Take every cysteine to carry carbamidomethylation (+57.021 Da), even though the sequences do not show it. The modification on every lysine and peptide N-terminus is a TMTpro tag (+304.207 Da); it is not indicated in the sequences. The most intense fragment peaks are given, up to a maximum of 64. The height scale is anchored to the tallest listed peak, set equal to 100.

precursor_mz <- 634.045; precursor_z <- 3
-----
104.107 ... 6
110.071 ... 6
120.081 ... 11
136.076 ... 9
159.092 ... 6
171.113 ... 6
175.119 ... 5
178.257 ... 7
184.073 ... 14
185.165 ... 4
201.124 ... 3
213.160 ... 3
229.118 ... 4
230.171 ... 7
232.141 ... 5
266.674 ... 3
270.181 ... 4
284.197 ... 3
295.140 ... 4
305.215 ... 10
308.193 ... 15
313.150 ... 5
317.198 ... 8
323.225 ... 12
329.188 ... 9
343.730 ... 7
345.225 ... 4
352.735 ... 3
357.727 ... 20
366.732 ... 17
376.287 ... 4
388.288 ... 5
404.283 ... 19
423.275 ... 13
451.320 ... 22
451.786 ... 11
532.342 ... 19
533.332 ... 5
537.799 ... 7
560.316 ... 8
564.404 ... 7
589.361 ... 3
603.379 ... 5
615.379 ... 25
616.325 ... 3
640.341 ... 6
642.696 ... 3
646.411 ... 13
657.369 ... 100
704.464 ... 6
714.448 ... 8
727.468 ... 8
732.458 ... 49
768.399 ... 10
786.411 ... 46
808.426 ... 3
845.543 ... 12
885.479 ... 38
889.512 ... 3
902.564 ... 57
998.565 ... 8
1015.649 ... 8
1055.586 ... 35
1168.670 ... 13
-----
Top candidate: VQTVLGLVEPSQLGR
Posterior probability: 0.99
Mods: only the fixed ones
Chemical formula: C78[13C]7H147N21[15N]2O25
Calculated monoisotopic mass: 1899.1114 Da
Order not fixed by the main ion series: T3-V4, S11-Q12
Peaks accounted for: y1 at 175.12, y2 at 232.14, y3 at 345.23, y5 at 560.32, y6 at 657.37, y6²⁺ at 329.19, y7 at 786.41, y8 at 885.48, y9 at 998.57, y10 at 1055.59, y11 at 1168.67, b1 at 404.28, b2 at 532.34, b4 at 732.46, b5 at 845.54, b6 at 902.56, b7 at 1015.65, y6-NH3 at 640.34, y7-H2O at 768.40, b3-H2O at 615.38, b4-H2O at 714.45, a1 at 376.29, a4 at 704.46, LG internal at 171.11, VL-CO internal at 185.17, TV internal at 201.12, VL internal at 213.16, VE internal at 229.12, VLG internal at 270.18, LGL internal at 284.20, PSQ-H2O internal at 295.14, PSQ internal at 313.15, whole tag at 305.22

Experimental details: The sample was obtained from Mus musculus. Sample conditions: material: heart. Peptides were produced with trypsin as the protease. These are HCD spectra acquired on Orbitrap Fusion Lumos.